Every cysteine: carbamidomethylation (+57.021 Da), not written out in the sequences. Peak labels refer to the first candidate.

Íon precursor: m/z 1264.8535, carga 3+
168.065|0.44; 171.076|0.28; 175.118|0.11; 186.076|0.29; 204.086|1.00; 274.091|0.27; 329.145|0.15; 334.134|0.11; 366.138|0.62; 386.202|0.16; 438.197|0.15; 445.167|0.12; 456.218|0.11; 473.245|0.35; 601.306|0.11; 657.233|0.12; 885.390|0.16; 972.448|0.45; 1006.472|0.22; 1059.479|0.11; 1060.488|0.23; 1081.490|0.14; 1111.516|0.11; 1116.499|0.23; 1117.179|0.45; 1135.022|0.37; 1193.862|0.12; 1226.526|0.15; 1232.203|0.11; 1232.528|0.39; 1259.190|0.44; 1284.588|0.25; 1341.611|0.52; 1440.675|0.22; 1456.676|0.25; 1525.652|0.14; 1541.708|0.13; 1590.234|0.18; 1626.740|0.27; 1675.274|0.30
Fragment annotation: nothing assigned
Best candidate: no confident match

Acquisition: The protein sample was treated with trypsin for digestion. Fragmentation type: HCD.